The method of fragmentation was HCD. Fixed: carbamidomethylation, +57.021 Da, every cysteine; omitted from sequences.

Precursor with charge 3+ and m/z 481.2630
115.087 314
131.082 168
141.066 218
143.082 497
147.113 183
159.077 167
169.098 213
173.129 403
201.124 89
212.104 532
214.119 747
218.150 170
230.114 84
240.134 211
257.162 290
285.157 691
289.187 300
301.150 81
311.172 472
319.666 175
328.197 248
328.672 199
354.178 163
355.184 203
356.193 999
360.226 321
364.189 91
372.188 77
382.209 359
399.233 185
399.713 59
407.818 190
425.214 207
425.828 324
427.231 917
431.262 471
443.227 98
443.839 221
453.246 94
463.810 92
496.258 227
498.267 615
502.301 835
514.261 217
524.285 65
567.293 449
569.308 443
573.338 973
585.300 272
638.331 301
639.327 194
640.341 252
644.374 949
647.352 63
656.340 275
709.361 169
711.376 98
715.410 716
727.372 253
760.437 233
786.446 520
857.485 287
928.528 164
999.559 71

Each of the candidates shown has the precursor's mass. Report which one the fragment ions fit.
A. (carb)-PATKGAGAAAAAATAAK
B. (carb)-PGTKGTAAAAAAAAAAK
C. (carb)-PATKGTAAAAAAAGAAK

The peptide is (carb)-PGTKGTAAAAAAAAAAK (B).

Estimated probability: 95%
Marked peaks: 573.338: y7+; 644.374: y8+; 427.231: b4+; 502.301: y6+; 214.119: b4++; 715.410: y9+; 285.157: internal-AAAA; 212.104: internal-GTA-H2O; 786.446: y10+; 143.082: internal-AA; 431.262: y5+; 567.293: b6-H2O+; 360.226: y4+; 115.087: internal-AA-CO; 638.331: b7-H2O+; 289.187: y3+; 857.485: y11+; 656.340: b7+; 585.300: b6+; 727.372: b8+; 141.066: b1+; 355.184: b8-H2O++; 328.672: b7++; 399.233: a4+; 147.113: y1+; 319.666: b7-H2O++; 218.150: y2+; 709.361: b8-H2O+; 131.082: internal-GT-CO; 159.077: internal-GT; 364.189: b8++; 201.124: y2-NH3+; 230.114: internal-GTA; 301.150: internal-GTAA; 399.713: b9++